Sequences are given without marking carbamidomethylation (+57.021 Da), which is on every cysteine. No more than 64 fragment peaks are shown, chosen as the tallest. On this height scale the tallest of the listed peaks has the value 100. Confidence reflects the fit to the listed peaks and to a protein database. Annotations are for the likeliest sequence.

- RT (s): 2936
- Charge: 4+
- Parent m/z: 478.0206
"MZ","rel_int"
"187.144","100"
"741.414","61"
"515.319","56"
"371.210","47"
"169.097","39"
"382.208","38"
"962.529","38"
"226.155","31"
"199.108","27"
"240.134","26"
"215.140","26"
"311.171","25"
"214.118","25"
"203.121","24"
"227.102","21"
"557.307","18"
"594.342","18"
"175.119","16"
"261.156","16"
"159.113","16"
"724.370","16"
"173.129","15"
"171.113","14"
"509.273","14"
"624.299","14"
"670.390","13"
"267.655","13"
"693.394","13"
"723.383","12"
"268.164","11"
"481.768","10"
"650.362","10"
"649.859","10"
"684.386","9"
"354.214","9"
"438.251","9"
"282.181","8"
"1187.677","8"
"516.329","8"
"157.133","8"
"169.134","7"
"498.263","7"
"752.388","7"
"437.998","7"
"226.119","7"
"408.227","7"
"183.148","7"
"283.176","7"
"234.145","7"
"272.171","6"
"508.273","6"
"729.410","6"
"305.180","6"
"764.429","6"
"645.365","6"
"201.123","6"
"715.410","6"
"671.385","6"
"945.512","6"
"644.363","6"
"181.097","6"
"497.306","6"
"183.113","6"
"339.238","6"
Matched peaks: y2 +NK = 261.156; y3 +F = 408.227; y4 +T = 509.273; y5 +D = 624.299; y6 +K = 752.388; y8 +PL = 962.529; y8^2 = 481.768; y10 +PK = 1187.677; y10^2 = 594.342; y12^2 +PT = 693.394; y14^2 +AA = 764.429; b3 +AAP = 240.134; b4 +A = 311.171; b5 +A = 382.208; y8-NH3 = 945.512; y12-H2O^2 = 684.386; a4 = 283.176; a5 = 354.214; int AAA = 214.118; int KPL = 339.238
Top hit: AAPAAAAPTPKPLKDTFNK
Confidence: 98%
Other contenders: none found
Modifications: none | Chemical formula: C87H141N23O25 | Calculated monoisotopic mass: 1908.0469 Da | Mass error: +3.3 ppm | Bonds covered: 11 of 18 | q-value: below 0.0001 | Protein match: Histone-like DNA-binding protein (Rmet_4742, Q1LE22) | Residues: 117-135 | Stretches of unproven order: A1-P3, P8-T9, P10-K11, P12-L13, N18-K19

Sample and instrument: Source organism: Cupriavidus metallidurans CH34. The sample: medium: Tris-buffered mineral salt medium with sodium gluconate. Protease: trypsin. Mass spectrometer Orbitrap Exploris 480, fragmentation HCD.